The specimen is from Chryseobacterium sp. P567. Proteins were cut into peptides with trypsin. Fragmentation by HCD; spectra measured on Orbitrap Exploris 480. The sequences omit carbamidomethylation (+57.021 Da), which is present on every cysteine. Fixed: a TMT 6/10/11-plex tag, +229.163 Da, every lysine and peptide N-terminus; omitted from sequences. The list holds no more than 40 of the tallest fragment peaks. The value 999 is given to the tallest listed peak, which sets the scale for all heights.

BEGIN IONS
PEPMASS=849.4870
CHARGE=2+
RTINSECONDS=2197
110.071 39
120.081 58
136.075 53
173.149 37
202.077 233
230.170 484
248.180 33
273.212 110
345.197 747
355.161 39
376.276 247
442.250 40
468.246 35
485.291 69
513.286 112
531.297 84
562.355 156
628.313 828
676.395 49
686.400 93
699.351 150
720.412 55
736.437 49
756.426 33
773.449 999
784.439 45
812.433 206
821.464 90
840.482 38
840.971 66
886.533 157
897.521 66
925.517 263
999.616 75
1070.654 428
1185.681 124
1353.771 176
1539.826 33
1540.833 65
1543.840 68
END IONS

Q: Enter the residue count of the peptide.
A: The peptide is 11 residues long.

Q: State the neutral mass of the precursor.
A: 1696.959 Da = 2 × (m/z − 1.00728).

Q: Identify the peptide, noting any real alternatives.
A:
#1 DPAN[+0.9840]ALLPNWK	99%

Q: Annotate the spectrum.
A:
773.449,y4
628.313,b4
345.197,b1
230.170,tag ion
1070.654,y7
925.517,b7
376.276,y1
812.433,b6
1353.771,y10
886.533,y5
562.355,y2
699.351,b5
1185.681,y8
513.286,b3
999.616,y6
485.291,a3
897.521,a7
840.971,precursor-NH3(2+)
676.395,y3
784.439,a6
442.250,b2
355.161,int(PAN[+0.9840]A)
840.482,precursor-H2O(2+)
468.246,int(PAN[+0.9840]AL)
756.426,y4-NH3